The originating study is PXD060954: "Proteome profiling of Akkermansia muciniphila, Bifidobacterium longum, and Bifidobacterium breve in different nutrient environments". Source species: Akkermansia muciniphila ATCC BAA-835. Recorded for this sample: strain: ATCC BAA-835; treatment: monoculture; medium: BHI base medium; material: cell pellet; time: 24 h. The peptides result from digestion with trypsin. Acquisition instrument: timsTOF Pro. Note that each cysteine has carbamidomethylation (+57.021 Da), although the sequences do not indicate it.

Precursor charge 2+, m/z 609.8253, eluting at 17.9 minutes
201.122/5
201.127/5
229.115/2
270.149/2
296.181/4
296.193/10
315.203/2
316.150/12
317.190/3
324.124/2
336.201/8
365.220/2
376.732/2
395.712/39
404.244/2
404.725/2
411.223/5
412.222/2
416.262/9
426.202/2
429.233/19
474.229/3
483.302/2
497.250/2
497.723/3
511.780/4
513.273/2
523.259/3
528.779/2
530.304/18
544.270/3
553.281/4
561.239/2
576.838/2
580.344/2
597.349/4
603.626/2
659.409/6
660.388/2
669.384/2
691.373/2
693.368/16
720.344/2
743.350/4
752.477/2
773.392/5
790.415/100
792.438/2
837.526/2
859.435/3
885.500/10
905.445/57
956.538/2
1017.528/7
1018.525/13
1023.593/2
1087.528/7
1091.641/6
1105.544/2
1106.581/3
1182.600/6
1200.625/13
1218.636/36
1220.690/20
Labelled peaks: y3 (317.190), y4 (416.262), y5 (530.304), y6 (693.368), y7 (790.415), y7²⁺ (395.712), y8 (905.445), y9 (1018.525), y10 (1105.544), y10²⁺ (553.281), b2 (201.122), b4 (429.233), y5-NH3 (513.273), y7-NH3 (773.392), y10-H2O (1087.528), y10-H2O²⁺ (544.270), b3-H2O (296.193), b4-H2O (411.223), prec (1218.636), int SID (316.150), int PYNV (474.229)
First choice: LSIDPYNVAAR (confidence 99%)
PTMs: none
Molecular formula: C54H87N15O17
Backbone bonds with an ion: 8 of 10
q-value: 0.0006
Source protein: Type II and III secretion system protein (Amuc_1098, B2UR39)
Location: 211-221
Species: Akkermansia muciniphila
Specificity: one end was not made by the enzyme
Order taken from the database: A9-R11